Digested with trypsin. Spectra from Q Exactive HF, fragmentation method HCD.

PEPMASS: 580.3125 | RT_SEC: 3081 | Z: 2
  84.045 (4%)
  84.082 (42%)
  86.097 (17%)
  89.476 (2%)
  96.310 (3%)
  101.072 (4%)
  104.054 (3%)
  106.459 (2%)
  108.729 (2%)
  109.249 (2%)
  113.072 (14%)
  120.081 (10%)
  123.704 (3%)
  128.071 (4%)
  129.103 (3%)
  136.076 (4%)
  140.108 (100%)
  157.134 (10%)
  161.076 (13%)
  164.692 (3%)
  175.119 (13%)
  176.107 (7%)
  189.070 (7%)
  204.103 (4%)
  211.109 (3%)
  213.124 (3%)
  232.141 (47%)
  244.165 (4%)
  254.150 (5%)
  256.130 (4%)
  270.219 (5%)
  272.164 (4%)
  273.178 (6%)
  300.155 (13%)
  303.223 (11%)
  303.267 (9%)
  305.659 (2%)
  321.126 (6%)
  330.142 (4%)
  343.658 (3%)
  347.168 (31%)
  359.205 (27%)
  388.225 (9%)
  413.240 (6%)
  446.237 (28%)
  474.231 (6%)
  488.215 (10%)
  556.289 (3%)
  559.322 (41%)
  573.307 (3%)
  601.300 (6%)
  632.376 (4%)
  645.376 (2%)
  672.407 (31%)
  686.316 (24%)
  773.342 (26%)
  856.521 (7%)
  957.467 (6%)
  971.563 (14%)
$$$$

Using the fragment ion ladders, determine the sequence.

At charge 2+, a precursor m/z of 580.3125 gives a neutral mass of 1158.610 Da.

y ladder, starting at 19.018 for water plus a proton, read from the C-terminus:
y1 175.119: +156.101 = R
y2 232.141: +57.022 = G
y3 347.168: +115.027 = D
y4 446.237: +99.069 = V
y5 559.322: +113.085 = L/I
y6 672.407: +113.085 = L/I
y? 856.521: +184.114 = a gap, perhaps A + L/I
y? 971.563: +115.042 = D
Delta (MH+ - last y): 188.05 = a gap, perhaps G + M

The b series goes from the N-terminus, and its starting value is a proton (1.007):
b2 189.070: +188.063 = a gap, perhaps G + M, or S + T
b4 488.215: +299.145 = a gap, perhaps L/I + W
b5 601.300: +113.085 = L/I

Result: [188.063]D[184.114]LLVDGR, incomplete where a mass is shown. L = Leu or Ile.

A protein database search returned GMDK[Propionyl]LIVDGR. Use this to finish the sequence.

The gap of 188.063 is GM, calculated 188.062.
The gap of 184.114 is K[Propionyl], calculated 184.121.
The peptide's calculated mass is 1158.607 Da.

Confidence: 90%
Annotation: immonium L/I (86.097), immonium M (104.054), a2 (161.076), y1 (175.119), b2 (189.070), y2 (232.141), y3-NH3 (330.142), y3 (347.168), int. DK[Propionyl]L (413.240), y4 (446.237), b4 (488.215), y5 (559.322), a5 (573.307), b5 (601.300), y6 (672.407), y7 (856.521), y8 (971.563)